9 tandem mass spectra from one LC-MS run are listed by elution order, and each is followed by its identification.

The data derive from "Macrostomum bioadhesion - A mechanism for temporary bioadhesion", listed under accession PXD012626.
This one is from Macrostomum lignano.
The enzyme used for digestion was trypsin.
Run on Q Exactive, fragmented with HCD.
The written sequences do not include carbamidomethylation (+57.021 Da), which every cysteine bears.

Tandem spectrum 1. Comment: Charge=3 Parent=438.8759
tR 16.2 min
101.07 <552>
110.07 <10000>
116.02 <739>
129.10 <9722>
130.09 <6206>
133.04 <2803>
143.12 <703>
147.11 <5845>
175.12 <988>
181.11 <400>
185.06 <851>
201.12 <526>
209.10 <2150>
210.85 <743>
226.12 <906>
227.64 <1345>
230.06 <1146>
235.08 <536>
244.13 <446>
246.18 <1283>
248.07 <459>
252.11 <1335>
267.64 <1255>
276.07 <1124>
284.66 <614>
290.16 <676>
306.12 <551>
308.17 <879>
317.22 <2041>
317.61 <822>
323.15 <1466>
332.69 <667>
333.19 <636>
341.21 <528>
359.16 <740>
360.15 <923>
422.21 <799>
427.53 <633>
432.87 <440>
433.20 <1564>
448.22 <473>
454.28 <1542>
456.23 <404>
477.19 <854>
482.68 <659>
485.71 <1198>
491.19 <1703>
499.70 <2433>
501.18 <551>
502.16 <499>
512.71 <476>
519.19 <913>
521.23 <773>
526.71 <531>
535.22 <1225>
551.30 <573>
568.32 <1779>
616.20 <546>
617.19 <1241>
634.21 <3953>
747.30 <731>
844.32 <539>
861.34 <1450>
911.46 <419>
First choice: CDKDDINHAVK
ID confidence: 0.99
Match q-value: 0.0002 | Observed mass: 1313.606 Da | Order not shown by the fragments: C1-D2
Peak assignments: 147.11 = y1, 246.18 = y2, 317.22 = y3, 454.28 = y4, 227.64 = y4 2+, 568.32 = y5, 284.66 = y5 2+, 341.21 = y6 2+, 911.46 = y8, 456.23 = y8 2+, 276.07 = b2, 519.19 = b4, 634.21 = b5, 317.61 = b5 2+, 747.30 = b6, 861.34 = b7, 499.70 = b8 2+, 535.22 = b9 2+, 129.10 = y1-H2O, 130.09 = y1-NH3, 551.30 = y5-NH3, 332.69 = y6-NH3 2+, 501.18 = b4-H2O, 502.16 = b4-NH3, 616.20 = b5-H2O, 617.19 = b5-NH3, 844.32 = b7-NH3, 491.19 = b8-NH3 2+, 526.71 = b9-NH3 2+, 133.04 = a1, 248.07 = a2, 432.87 = parent-H2O 3+, 433.20 = parent-NH3 3+, 181.11 = int. HA-CO, 209.10 = int. HA, 244.13 = int. DK, 252.11 = int. NH, 308.17 = int. HAV, 323.15 = int. NHA, 359.16 = int. DKD, 422.21 = int. NHAV, 110.07 = immonium H

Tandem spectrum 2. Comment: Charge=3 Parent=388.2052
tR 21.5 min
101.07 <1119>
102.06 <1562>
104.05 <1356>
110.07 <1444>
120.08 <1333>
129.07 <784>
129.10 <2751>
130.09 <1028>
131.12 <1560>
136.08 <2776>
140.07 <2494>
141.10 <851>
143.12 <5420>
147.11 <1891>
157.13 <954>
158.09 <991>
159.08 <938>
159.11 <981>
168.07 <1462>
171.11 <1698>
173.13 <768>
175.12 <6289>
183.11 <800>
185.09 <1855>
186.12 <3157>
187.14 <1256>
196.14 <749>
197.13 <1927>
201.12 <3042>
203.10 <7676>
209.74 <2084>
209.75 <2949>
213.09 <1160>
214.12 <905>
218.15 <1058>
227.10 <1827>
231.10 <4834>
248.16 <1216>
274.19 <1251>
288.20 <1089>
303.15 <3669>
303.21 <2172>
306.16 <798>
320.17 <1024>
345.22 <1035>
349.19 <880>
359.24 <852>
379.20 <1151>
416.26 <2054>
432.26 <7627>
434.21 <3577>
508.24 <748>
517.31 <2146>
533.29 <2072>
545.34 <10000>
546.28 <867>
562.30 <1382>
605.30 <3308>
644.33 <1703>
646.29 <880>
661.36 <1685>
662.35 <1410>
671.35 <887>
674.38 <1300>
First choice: YRNPDTGALR
ID confidence: 0.99
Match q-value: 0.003 | Observed mass: 1161.594 Da | Order not shown by the fragments: Y1-R2, P4-D5
Peak assignments: 175.12 = y1, 288.20 = y2, 359.24 = y3, 416.26 = y4, 517.31 = y5, 320.17 = b2, 434.21 = b3, 646.29 = b5, 158.09 = y1-NH3, 136.08 = immonium Y

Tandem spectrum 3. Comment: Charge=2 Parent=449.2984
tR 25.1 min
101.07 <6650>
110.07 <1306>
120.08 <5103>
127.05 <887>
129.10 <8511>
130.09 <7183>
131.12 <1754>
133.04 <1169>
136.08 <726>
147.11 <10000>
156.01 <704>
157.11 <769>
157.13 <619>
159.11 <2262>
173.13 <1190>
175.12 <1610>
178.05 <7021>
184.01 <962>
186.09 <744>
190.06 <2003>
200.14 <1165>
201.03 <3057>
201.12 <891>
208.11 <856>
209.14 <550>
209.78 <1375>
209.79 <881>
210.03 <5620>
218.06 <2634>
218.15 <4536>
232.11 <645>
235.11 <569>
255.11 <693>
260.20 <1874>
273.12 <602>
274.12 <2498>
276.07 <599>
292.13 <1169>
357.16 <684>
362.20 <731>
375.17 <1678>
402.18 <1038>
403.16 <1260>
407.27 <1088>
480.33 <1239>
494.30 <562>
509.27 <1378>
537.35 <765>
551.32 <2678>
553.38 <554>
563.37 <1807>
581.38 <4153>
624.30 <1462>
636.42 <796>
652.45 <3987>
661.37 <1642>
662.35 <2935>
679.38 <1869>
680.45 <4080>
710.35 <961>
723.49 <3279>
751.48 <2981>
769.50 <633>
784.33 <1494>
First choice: RPLLTVAK
ID confidence: 0.99
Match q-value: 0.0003 | Observed mass: 896.582 Da | Order not shown by the fragments: R1-L4
Peak assignments: 147.11 = y1, 218.15 = y2, 480.33 = b4, 581.38 = b5, 680.45 = b6, 751.48 = b7, 129.10 = y1-H2O, 130.09 = y1-NH3, 200.14 = y2-H2O, 201.12 = y2-NH3, 563.37 = b5-H2O, 553.38 = a5, 652.45 = a6, 723.49 = a7

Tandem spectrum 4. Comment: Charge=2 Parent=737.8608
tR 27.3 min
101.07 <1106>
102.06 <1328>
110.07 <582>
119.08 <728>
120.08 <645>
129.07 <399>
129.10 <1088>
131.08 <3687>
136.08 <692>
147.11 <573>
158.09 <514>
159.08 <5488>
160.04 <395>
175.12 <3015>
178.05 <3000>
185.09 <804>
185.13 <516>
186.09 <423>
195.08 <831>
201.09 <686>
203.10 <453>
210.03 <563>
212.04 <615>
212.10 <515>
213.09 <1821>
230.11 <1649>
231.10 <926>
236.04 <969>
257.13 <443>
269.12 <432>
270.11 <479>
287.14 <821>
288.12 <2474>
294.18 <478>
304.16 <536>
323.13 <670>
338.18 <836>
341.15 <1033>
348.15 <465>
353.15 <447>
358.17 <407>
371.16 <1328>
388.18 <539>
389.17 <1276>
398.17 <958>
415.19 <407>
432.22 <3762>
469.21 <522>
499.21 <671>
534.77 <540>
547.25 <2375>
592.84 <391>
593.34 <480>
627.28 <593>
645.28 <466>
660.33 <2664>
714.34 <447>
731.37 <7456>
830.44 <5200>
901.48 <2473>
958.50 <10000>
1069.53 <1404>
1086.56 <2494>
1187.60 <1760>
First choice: SAETQGAVALDQER
ID confidence: 0.99
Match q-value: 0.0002 | Observed mass: 1473.707 Da | Order not shown by the fragments: S1-A2
Peak assignments: 175.12 = y1, 304.16 = y2, 432.22 = y3, 547.25 = y4, 660.33 = y5, 731.37 = y6, 830.44 = y7, 901.48 = y8, 958.50 = y9, 1086.56 = y10, 1187.60 = y11, 159.08 = b2, 288.12 = b3, 389.17 = b4, 645.28 = b7, 158.09 = y1-NH3, 287.14 = y2-NH3, 415.19 = y3-NH3, 714.34 = y6-NH3, 1069.53 = y10-NH3, 534.77 = y10-H2O 2+, 270.11 = b3-H2O, 371.16 = b4-H2O, 499.21 = b5-H2O, 627.28 = b7-H2O, 131.08 = a2, 129.07 = int. GA, 185.13 = int. AL, 186.09 = int. QG, 201.09 = int. AE, 203.10 = int. ET-CO, 212.10 = int. TQ-H2O, 213.09 = int. ET-H2O, 230.11 = int. TQ, 231.10 = int. ET, 257.13 = int. QGA, 358.17 = int. TQGA, 101.07 = immonium Q, 102.06 = immonium E

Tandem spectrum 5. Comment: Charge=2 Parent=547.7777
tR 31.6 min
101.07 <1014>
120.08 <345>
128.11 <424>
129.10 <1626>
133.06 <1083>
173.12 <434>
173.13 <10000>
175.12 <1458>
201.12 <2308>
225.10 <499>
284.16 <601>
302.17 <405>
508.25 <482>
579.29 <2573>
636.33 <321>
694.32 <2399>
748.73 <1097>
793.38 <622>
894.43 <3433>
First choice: TVTVDAGFER
ID confidence: 0.99
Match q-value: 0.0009 | Observed mass: 1093.541 Da | Order not shown by the fragments: T1-V2, G7-E9
Peak assignments: 175.12 = y1, 508.25 = y4, 579.29 = y5, 694.32 = y6, 793.38 = y7, 894.43 = y8, 201.12 = b2, 302.17 = b3, 284.16 = b3-H2O, 173.13 = a2, 120.08 = immonium F

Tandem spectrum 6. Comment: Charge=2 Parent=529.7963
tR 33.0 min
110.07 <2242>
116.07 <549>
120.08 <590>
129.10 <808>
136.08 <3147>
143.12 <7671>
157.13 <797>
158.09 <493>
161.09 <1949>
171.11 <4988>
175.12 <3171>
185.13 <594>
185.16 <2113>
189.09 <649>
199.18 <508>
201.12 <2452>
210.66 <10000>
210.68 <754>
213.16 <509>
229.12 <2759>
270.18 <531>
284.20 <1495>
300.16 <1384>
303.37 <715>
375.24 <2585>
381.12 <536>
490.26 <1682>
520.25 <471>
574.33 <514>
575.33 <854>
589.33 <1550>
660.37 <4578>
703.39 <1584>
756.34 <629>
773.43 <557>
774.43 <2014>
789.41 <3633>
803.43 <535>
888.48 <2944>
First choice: AVVEAVDLSR
ID confidence: 0.99
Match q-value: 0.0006 | Observed mass: 1057.578 Da | Order not shown by the fragments: A1-V2, L8-S9
Peak assignments: 175.12 = y1, 375.24 = y3, 490.26 = y4, 589.33 = y5, 660.37 = y6, 789.41 = y7, 888.48 = y8, 171.11 = b2, 270.18 = b3, 158.09 = y1-NH3, 143.12 = a2, 201.12 = int. LS, 229.12 = int. VE, 300.16 = int. VEA

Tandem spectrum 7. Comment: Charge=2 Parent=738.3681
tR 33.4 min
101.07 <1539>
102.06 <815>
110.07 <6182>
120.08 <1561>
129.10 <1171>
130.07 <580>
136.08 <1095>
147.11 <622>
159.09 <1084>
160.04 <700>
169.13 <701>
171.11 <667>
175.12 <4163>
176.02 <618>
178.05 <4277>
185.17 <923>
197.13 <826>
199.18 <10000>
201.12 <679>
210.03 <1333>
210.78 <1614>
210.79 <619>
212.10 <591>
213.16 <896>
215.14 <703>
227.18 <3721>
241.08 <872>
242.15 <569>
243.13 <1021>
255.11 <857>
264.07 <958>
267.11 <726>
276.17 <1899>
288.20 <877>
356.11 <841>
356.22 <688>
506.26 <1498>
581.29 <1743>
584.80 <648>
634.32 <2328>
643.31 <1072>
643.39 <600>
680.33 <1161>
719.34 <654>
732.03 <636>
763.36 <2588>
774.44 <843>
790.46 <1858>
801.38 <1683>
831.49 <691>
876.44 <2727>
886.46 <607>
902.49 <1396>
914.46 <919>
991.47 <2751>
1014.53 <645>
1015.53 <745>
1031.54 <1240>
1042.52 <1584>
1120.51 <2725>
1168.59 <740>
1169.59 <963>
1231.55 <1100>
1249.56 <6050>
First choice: LIEEDLEQTETR
ID confidence: 0.99
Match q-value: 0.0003 | Observed mass: 1474.722 Da | Order not shown by the fragments: T9-E10
Peak assignments: 175.12 = y1, 276.17 = y2, 506.26 = y4, 634.32 = y5, 763.36 = y6, 876.44 = y7, 991.47 = y8, 1120.51 = y9, 1249.56 = y10, 227.18 = b2, 356.22 = b3, 1231.55 = y10-H2O, 199.18 = a2, 215.14 = int. IE-CO, 243.13 = int. IE, 101.07 = immonium Q, 102.06 = immonium E

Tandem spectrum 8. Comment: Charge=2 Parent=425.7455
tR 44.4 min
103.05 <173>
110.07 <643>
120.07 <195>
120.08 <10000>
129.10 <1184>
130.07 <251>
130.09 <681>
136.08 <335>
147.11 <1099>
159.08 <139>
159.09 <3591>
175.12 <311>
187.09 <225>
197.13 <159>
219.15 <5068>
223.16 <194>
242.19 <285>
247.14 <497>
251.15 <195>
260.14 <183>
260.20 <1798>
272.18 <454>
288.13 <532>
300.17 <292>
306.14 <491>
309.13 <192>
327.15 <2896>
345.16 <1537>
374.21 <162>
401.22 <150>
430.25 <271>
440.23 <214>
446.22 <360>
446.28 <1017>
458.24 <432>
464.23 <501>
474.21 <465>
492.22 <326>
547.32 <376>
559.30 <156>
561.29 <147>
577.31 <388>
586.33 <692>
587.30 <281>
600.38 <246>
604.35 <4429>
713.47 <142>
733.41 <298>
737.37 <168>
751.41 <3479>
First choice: VFGTWLK
ID confidence: 0.99
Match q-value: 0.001 | Observed mass: 849.476 Da | Order not shown by the fragments: none
Peak assignments: 147.11 = y1, 260.20 = y2, 446.28 = y3, 547.32 = y4, 604.35 = y5, 751.41 = y6, 247.14 = b2, 129.10 = y1-H2O, 130.09 = y1-NH3, 242.19 = y2-H2O, 586.33 = y5-H2O, 733.41 = y6-H2O, 219.15 = a2, 159.08 = int. GT, 260.14 = int. TW-CO, 272.18 = int. WL-CO, 288.13 = int. TW, 300.17 = int. WL, 306.14 = int. FGT, 327.15 = int. GTW-H2O, 345.16 = int. GTW, 401.22 = int. TWL, 458.24 = int. GTWL, 492.22 = int. FGTW, 120.08 = immonium F, 159.09 = immonium W

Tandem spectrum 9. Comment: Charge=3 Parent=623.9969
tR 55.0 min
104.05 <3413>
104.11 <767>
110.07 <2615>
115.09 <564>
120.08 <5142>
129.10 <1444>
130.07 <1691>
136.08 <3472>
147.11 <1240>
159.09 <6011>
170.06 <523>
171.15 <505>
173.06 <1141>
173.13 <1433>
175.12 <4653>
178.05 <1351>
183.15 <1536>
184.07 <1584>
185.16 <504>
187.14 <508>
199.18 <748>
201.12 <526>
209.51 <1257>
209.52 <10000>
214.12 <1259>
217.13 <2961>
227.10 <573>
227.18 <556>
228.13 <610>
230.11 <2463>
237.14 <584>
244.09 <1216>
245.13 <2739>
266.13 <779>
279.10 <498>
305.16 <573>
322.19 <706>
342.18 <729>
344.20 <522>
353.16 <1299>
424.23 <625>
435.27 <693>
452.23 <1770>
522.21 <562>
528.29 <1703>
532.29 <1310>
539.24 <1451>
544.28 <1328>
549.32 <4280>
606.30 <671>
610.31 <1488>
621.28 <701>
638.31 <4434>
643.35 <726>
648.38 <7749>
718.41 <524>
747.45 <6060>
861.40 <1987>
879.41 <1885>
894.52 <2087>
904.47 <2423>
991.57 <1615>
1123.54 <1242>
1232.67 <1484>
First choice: WSGAHVPGSPFVVNLFR
ID confidence: 0.99
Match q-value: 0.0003 | Observed mass: 1868.969 Da | Order not shown by the fragments: W1-H5, P7-S9
Peak assignments: 175.12 = y1, 322.19 = y2, 435.27 = y3, 549.32 = y4, 648.38 = y5, 747.45 = y6, 894.52 = y7, 991.57 = y8, 1232.67 = y11, 539.24 = b5, 638.31 = b6, 879.41 = b9, 1123.54 = b11, 305.16 = y2-NH3, 532.29 = y4-NH3, 861.40 = b9-H2O, 610.31 = a6, 214.12 = int. VN, 217.13 = int. PF-CO, 228.13 = int. NL, 237.14 = int. HV, 245.13 = int. PF, 266.13 = int. GAH, 344.20 = int. PFV, 353.16 = int. SGAH, 110.07 = immonium H, 120.08 = immonium F, 159.09 = immonium W